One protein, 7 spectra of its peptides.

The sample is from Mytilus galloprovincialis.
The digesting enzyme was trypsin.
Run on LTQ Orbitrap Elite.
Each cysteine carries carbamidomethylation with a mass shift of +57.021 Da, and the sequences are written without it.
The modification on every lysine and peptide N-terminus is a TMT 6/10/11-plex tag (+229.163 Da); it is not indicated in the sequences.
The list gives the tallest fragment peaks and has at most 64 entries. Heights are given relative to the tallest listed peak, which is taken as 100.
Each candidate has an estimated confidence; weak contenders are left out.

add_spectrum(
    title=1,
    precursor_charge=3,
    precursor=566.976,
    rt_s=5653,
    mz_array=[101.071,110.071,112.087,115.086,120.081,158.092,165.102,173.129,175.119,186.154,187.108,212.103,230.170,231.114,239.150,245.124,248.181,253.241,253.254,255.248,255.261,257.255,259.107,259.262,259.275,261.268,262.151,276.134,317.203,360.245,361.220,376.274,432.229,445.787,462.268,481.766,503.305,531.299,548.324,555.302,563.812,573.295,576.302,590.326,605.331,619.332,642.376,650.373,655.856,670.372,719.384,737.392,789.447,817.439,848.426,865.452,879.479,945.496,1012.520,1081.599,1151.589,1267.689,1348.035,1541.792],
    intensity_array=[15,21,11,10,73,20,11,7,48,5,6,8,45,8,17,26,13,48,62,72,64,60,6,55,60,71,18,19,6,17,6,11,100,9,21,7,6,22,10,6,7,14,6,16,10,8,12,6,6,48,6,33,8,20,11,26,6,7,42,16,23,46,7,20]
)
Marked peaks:
y1 175.12
y2 262.15
y3 361.22
y4 462.27
y5 590.33
y6 737.39
y7 865.45
y8 1012.52
y10 1267.69
b1 317.20
b2 432.23
b3 531.30
b6++ 481.77
b7++ 555.30
b8++ 619.33
b10++ 719.38
y1-NH3 158.09
y2-NH3 245.12
y5-NH3 573.30
y7-NH3 848.43
y9-NH3 1151.59
y9-NH3++ 576.30
b4-NH3 670.37
b5-NH3 817.44
b6-NH3 945.50
a3 503.31
int VS 187.11
int FQ 276.13
immonium Q 101.07
immonium R-NH3 112.09
immonium F 120.08
tag ion 230.17
Potential peptides:
* SDVRFQFQTVSR 99%

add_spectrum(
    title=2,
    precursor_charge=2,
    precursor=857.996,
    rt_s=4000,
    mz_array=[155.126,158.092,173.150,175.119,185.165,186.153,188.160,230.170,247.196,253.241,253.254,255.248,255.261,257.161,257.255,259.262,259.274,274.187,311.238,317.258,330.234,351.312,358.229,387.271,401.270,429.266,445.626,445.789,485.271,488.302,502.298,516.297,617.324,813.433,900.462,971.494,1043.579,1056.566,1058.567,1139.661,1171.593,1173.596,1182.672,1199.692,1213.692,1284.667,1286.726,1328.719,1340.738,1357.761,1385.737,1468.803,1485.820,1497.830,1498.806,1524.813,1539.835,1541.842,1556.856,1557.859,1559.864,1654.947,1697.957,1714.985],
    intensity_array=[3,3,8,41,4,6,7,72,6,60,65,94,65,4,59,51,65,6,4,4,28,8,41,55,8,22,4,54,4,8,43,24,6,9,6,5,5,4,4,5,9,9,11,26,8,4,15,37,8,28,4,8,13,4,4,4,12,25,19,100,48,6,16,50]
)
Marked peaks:
y1 175.12
y2 274.19
y3 387.27
y4 502.30
y5 617.32
y8 1199.69
y9 1286.73
y10 1357.76
b1 358.23
b2 429.27
b3 516.30
b7 1213.69
b8 1328.72
y1-NH3 158.09
y2-NH3 257.16
y4-NH3 485.27
y8-NH3 1182.67
y10-NH3 1340.74
a1 330.23
a2 401.27
a3 488.30
precursor 1714.99
int PQKDD 813.43
tag ion 230.17
Potential peptides:
* QASPQKDDLVR 99%

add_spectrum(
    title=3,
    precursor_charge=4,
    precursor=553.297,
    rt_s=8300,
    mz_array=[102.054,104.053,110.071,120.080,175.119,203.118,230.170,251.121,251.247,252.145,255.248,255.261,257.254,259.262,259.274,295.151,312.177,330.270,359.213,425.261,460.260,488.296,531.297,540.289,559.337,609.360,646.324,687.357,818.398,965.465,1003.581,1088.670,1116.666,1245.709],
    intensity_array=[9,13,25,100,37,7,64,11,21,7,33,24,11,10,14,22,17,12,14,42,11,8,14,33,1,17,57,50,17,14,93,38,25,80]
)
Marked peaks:
y1 175.12
y2 312.18
y3 425.26
y4 540.29
y5 687.36
y6 818.40
y7 965.47
b1 359.21
b2 460.26
b3 531.30
b4 646.32
b5 1003.58
b6 1116.67
b7 1245.71
y2-NH3 295.15
a6 1088.67
immonium E 102.05
immonium M 104.05
immonium H 110.07
immonium F 120.08
tag ion 230.17
Potential peptides:
* ETADKIEFMFDLHR 99%

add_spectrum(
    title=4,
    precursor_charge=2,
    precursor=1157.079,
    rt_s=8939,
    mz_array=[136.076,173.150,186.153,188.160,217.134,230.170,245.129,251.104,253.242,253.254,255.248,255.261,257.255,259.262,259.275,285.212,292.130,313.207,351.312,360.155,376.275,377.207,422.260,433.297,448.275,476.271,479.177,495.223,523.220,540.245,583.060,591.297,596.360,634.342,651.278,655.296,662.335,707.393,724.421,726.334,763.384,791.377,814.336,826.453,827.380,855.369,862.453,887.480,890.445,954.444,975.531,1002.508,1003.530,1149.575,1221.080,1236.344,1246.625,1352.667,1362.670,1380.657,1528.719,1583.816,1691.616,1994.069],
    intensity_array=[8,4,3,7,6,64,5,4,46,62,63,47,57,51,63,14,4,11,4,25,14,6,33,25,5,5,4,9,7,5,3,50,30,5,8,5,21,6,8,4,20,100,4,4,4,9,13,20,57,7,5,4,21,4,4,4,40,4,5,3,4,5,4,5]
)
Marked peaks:
y1 376.28
y2 433.30
y3 596.36
y4 724.42
y5 887.48
y6 1002.51
y7 1149.58
y8 1246.63
b1 377.21
b3 655.30
b4 726.33
b5 855.37
b6 954.44
y4-NH3 707.39
b2-CH4SO 476.27
b3-CH4SO 591.30
b4-CH4SO 662.34
b5-CH4SO 791.38
b6-CH4SO 890.45
b7-CH4SO 1003.53
b10-CH4SO 1362.67
a5 827.38
immonium Y 136.08
tag ion 230.17
Potential peptides:
* M[+15.9949]YDAEVIPFDYQYGK 99%

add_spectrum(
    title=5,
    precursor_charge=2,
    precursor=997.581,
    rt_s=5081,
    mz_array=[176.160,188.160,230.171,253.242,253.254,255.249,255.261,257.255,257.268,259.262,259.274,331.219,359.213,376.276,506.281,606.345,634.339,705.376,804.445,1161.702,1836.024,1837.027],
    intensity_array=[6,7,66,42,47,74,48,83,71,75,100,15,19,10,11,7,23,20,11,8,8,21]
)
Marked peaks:
y1 376.28
b1 359.21
b2 506.28
b3 634.34
b4 705.38
b5 804.45
b6 1161.70
a1 331.22
a3 606.35
tag ion 230.17
Potential peptides:
* EFQAVKEEQAK 99%

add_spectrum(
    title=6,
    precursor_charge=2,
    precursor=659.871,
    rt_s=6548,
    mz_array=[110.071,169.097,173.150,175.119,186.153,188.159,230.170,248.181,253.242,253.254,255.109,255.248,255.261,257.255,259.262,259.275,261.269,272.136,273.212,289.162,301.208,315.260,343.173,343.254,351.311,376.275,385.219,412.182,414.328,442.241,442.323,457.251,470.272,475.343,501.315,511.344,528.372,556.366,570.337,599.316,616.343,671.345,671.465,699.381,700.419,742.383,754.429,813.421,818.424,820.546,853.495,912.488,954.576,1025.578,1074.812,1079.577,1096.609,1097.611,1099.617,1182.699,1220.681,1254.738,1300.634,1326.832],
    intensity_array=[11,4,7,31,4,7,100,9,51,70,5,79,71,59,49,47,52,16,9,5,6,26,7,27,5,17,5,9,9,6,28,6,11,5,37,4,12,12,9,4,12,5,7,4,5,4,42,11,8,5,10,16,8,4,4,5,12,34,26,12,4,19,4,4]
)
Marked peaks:
y1 175.12
y2 289.16
y4 501.32
y5 616.34
b1 343.25
b2 442.32
b3 556.37
b5 818.42
y2-NH3 272.14
y3-NH3 385.22
y5-NH3 599.32
y6-CH4SO 699.38
y7-CH4SO 813.42
y8-CH4SO 912.49
b5-CH4SO 754.43
b6-CH4SO 853.50
a1 315.26
a2 414.33
a3 528.37
tag ion 230.17
Potential peptides:
* LVNM[+15.9949]DVLNR 99%

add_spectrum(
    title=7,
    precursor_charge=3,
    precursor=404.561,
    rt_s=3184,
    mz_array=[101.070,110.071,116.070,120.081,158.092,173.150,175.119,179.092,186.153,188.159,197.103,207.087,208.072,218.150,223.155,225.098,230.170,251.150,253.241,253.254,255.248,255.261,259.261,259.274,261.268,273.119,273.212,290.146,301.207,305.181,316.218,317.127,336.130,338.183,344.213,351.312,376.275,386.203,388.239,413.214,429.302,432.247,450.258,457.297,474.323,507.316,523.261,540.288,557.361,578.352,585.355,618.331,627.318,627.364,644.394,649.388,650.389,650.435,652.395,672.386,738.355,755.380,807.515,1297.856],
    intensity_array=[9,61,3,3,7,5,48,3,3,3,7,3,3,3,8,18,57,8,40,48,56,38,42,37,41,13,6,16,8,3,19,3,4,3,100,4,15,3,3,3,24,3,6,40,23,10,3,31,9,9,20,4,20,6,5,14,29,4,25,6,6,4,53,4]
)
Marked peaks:
y1 175.12
y2 290.15
y4 540.29
y5 627.32
y6 755.38
b1 344.21
b2 457.30
b3 585.36
b4 672.39
y1-NH3 158.09
y2-NH3 273.12
y3-NH3 386.20
y4-NH3 523.26
y6-NH3 738.36
a1 316.22
a2 429.30
a3 557.36
a4 644.39
int SHL 338.18
immonium Q 101.07
immonium H 110.07
tag ion 230.17
Potential peptides:
* NLQSHLDR 99%

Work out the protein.
Vitellogenin (MGAL_10B083961, A0A8B6F3S5).